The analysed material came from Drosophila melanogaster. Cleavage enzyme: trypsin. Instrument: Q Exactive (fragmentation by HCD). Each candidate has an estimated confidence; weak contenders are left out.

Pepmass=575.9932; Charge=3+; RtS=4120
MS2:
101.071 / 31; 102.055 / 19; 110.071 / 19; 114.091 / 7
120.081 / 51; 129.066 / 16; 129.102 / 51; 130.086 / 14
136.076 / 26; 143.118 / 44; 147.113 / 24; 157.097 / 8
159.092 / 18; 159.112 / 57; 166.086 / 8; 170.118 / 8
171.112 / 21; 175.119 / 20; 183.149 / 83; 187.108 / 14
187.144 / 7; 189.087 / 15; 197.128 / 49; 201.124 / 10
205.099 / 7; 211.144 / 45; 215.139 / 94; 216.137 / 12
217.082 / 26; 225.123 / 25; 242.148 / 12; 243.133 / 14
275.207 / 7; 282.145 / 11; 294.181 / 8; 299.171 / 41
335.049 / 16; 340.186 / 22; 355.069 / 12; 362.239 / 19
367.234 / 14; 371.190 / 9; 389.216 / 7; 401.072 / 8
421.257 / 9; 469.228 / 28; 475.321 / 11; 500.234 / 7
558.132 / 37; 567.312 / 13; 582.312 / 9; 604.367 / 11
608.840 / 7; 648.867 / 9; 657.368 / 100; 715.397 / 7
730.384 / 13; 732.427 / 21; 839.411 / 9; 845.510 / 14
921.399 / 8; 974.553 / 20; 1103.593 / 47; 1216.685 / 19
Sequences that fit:
* EIGLPLEEIQEISKK (high, 99%)
Elemental formula: C77H132N18O26
Precursor mass error: +1.0 ppm
Share of listed intensity explained: 46%
Bond coverage: 12 of 14
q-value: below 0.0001
Residues the ladder does not order: E1-I2, G3-L4
Explained peaks:
mz,ion
657.368,y_11^2
215.139,a_2
129.102,y_1-18
1103.593,y_9
101.071,Imm-Q
469.228,internal PLEE
225.123,b_2-18
147.113,y_1
340.186,internal PLE
732.427,y_6
974.553,y_8
362.239,y_3
102.055,a_1
1216.685,y_10
845.510,y_7
130.086,y_1-17
243.133,b_2
604.367,y_5
282.145,b_3-18
475.321,y_4
582.312,internal PLEEI
648.867,y_11-17^2
371.190,internal EIQ
715.397,y_6-17
500.234,internal EEIQ
608.840,y_10^2
275.207,y_2